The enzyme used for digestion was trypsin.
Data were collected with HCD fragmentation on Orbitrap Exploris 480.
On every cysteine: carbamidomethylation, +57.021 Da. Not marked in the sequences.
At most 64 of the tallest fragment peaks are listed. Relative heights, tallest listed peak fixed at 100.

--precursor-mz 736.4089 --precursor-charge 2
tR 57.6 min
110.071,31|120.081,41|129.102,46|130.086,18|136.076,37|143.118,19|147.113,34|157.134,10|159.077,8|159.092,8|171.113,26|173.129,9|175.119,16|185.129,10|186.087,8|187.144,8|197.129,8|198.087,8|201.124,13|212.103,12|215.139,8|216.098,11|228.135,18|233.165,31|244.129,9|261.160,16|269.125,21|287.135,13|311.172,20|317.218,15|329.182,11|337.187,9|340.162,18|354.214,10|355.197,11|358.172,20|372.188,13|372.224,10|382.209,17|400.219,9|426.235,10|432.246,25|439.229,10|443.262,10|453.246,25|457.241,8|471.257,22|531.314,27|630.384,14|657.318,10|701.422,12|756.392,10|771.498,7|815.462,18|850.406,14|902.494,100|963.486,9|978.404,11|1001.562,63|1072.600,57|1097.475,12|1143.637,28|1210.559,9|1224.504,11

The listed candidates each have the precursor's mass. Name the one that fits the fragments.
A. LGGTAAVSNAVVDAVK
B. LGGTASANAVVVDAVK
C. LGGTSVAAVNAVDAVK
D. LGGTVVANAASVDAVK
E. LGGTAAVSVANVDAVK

Choice A (LGGTAAVSNAVVDAVK). Matched b and y ions: 16 for A, 11 for B, 9 for C, 8 for D and 14 for E.

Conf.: very strong, 99%
What each peak is:
129.102,y1-H2O+
130.086,y1-NH3+
143.118,a2+
147.113,y1+
159.077,int(GT)
171.113,b2+
186.087,int(NA)
198.087,int(GGT-H2O)
216.098,int(GGT)
228.135,b3+
244.129,int(TAA)
287.135,int(GGTA)
311.172,b4-H2O+
317.218,y3+
329.182,b4+
372.188,int(AVSN)
372.224,a5+
382.209,b5-H2O+
400.219,b5+
432.246,y4+
443.262,a6+
453.246,b6-H2O+
471.257,b6+
531.314,y5+
630.384,y6+
701.422,y7+
815.462,y8+
902.494,y9+
1001.562,y10+
1072.600,y11+
1143.637,y12+